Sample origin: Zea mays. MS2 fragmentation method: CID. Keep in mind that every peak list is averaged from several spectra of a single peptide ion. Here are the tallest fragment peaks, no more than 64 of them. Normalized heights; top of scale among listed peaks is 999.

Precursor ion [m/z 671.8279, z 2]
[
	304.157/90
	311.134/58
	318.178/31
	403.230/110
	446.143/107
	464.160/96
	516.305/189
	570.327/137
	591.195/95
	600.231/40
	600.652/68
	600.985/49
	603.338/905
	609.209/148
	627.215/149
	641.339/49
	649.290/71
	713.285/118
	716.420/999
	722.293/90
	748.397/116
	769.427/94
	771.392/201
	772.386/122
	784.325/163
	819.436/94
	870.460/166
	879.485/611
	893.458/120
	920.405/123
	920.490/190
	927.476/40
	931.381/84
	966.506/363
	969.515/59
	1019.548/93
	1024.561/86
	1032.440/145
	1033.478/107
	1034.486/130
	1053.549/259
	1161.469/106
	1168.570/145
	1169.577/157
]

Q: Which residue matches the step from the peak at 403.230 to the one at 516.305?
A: A residue mass of 113.084, that of leucine or isoleucine (L/I), matches the observed gap of 113.075.

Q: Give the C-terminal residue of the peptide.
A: Arginine (R)

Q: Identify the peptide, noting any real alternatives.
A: SSDSSYLSLVER
Reliability: 99%

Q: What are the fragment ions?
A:
ion	m/z
y2	304.157
y3	403.230
b5-H2O	446.143
b5	464.160
y4	516.305
y5	603.338
b6-H2O	609.209
b6	627.215
y6	716.420
b7-H2O	722.293
y7	879.485
y8	966.506
y9	1053.549
y10	1168.570
y10 M+1	1169.577

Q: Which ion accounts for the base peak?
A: The ion at m/z 716.420 is y6, corresponding to the last 6 residues (LSLVER), charge 1+.

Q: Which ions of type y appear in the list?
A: y2, y3, y4, y5, y6, y7, y8, y9 and y10.

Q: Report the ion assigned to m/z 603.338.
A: The ion y5 accounts for m/z 603.338: the last 5 residues (SLVER), charge 1+.

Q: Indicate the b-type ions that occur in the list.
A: b5 and b6.